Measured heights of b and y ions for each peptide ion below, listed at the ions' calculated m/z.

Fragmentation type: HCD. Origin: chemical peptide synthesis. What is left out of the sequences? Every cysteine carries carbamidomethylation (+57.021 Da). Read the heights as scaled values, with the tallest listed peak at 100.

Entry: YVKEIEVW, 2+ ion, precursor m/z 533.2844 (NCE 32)
205.10|100.0 "y1"
762.40|31.0 "b6"
520.28|22.0 "b4"
304.17|20.0 "y2"
861.47|17.0 "b7"
803.43|15.0 "y6"
633.36|13.0 "b5"
263.14|8.0 "b2"
391.23|4.0 "b3"
381.71|3.0 "b6²⁺"
902.50|2.0 "y7"

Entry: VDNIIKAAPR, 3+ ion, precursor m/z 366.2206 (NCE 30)
542.34|100.0 "y5"
414.25|89.0 "y4"
655.42|87.0 "y6"
499.29|69.0 "y9²⁺"
343.21|21.0 "y3"
272.17|18.0 "y2"
441.78|16.0 "y8²⁺"
328.22|13.0 "y6²⁺"
384.76|11.0 "y7²⁺"
329.15|10.0 "b3"
175.12|9.0 "y1"
215.10|9.0 "b2"
271.67|9.0 "y5²⁺"
768.51|9.0 "y7"
442.23|1.0 "b4"

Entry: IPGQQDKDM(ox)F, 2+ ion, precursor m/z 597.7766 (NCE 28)
541.23|100.0 "y9²⁺"
515.24|7.0 "b9²⁺"
984.41|7.0 "y8"
211.14|4.0 "b2"
313.12|3.0 "y2"
1081.46|3.0 "y9"
166.09|2.0 "y1"
396.22|2.0 "b4"
556.24|2.0 "y4"
671.27|2.0 "y5"
799.33|2.0 "y6"
882.43|1.0 "b8"

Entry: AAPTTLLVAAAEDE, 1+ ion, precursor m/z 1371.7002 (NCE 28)
767.47|100.0 "b8"
668.40|80.0 "b7"
838.50|78.0 "b9"
909.54|47.0 "b10"
555.31|41.0 "b6"
980.58|17.0 "b11"
442.23|9.0 "b5"
704.31|8.0 "y7"
1229.63|6.0 "y12"
605.24|5.0 "y6"
817.39|5.0 "y8"
1109.62|4.0 "b12"
463.17|3.0 "y4"
534.20|3.0 "y5"
341.18|2.0 "b4"
930.48|2.0 "y9"
263.09|1.0 "y2"
392.13|1.0 "y3"
1224.65|1.0 "b13"

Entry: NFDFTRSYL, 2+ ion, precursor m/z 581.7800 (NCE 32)
901.44|100.0 "y7"
786.41|49.0 "y6"
639.35|22.0 "y5"
262.12|16.0 "b2"
132.10|6.0 "y1"
377.15|6.0 "b3"
538.30|6.0 "y4"
1048.51|5.0 "y8"
868.39|4.0 "b7"
295.17|3.0 "y2"
781.36|3.0 "b6"
1031.46|3.0 "b8"

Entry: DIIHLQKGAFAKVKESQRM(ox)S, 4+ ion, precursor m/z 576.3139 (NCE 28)
692.05|100.0 "y18³⁺"
560.33|66.7 "b15³⁺"
654.35|58.3 "y17³⁺"
229.12|25.0 "b2"
727.87|25.0 "y13²⁺"
485.59|16.7 "y13³⁺"
608.66|16.7 "y16³⁺"
528.28|8.3 "y14³⁺"
570.97|8.3 "y15³⁺"
663.85|8.3 "y11²⁺"

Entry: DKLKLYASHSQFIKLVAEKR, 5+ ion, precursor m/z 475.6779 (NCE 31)
503.29|100.0 "y4"
602.36|56.0 "y5"
303.21|43.0 "y2"
715.45|33.0 "y6"
538.64|31.0 "y14³⁺"
593.00|31.0 "y15³⁺"
432.26|26.0 "y3"
175.12|25.0 "y1"
552.35|23.0 "y9²⁺"
514.96|22.0 "y13³⁺"
630.69|21.0 "y16³⁺"
709.88|21.0 "b12²⁺"
422.27|19.0 "y7²⁺"
301.68|18.0 "y5²⁺"
659.90|18.0 "y11²⁺"
244.13|14.0 "b2"
357.21|14.0 "b3"
636.34|14.0 "b11²⁺"
358.23|13.0 "y6²⁺"
843.54|13.0 "y7"
299.70|11.0 "b5²⁺"
478.82|11.0 "y8²⁺"
528.80|11.0 "b9²⁺"
440.27|10.0 "y11³⁺"
485.31|10.0 "b4"
766.42|10.0 "b13²⁺"
771.94|9.0 "y13²⁺"
252.15|8.0 "y4²⁺"
424.56|8.0 "b11³⁺"
485.95|8.0 "y12³⁺"
572.31|8.0 "b10²⁺"
728.43|8.0 "y12²⁺"
598.39|6.0 "b5"
956.63|6.0 "y8"
381.23|4.0 "b6²⁺"
381.88|4.0 "b10³⁺"
616.38|4.0 "y10²⁺"
673.39|4.0 "y17³⁺"
807.46|4.0 "y14²⁺"
830.46|4.0 "b14²⁺"